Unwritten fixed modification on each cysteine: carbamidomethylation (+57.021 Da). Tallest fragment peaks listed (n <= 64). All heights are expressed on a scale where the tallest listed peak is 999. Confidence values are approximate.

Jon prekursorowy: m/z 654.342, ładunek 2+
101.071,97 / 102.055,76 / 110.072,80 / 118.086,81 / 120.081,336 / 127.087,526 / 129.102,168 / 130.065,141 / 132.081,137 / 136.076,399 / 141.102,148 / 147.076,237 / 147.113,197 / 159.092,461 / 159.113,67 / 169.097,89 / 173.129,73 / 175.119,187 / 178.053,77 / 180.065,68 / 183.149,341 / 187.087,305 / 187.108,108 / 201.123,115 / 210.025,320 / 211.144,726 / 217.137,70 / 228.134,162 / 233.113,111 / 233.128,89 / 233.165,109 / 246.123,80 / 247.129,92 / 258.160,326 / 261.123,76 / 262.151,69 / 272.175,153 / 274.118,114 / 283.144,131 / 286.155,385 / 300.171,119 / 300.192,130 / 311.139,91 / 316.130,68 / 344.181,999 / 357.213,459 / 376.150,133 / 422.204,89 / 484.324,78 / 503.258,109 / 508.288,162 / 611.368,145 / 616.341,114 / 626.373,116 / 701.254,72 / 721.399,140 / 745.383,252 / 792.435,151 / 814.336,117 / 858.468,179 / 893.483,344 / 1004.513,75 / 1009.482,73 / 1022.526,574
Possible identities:
#1 VWETANVFVSR, firm, 99%
Modifications: none | Calculated mass: 1306.6670 Da | Organism: Porites lobata | Residues the ladder does not order: V1-W2, N6-V7, F8-V9
Interpreted peaks: 175.12 (y1) | 262.15 (y2) | 508.29 (y4) | 721.40 (y6) | 792.44 (y7) | 893.48 (y8) | 1022.53 (y9) | 286.16 (b2) | 1004.51 (y9-H2O) | 503.26 (y9-NH3++) | 258.16 (a2) | 102.06 (imm E) | 120.08 (imm F) | 159.09 (imm W)

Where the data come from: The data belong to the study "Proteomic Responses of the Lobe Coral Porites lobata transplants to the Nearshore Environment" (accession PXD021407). The analysed material came from Porites lobata. The sample: material: coral fragment; extract: host S9 post-mitochondrial protein fraction, tryptic digest. Enzymatic digestion was performed using trypsin. Setup: Q Exactive, HCD.